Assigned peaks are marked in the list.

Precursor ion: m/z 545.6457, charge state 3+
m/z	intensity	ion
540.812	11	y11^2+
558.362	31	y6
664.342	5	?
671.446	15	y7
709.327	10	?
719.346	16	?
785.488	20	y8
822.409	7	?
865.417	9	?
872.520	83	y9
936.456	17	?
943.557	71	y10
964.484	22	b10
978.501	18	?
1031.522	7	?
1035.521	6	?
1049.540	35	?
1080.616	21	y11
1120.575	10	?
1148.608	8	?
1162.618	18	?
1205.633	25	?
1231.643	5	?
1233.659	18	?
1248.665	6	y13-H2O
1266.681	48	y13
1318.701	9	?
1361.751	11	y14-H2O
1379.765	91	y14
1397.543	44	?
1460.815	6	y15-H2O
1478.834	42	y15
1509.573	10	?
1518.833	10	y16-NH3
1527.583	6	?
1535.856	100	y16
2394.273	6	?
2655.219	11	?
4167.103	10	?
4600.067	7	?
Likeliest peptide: VGVLGEHASNLGGIIAK
Conf.: 0.99
PTMs: none
Molecular formula: C72H123N21O22
Theoretical neutral mass: 1633.9152 Da
Share of listed intensity explained: 65%
Source protein: Probable butyrate kinase (buk, Q18CK3)
Organism: Clostridioides difficile
Residues whose order the peaks leave open: G5-E6, G12-K17

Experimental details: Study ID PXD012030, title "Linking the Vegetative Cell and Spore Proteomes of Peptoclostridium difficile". The sample under study is from Clostridioides difficile 630. Conditions of this sample: strain: 630; method: 15N metabolic labelling; ZIC-HILIC fractionation; nanoLC FT-ICR MS/MS. Digest: trypsin.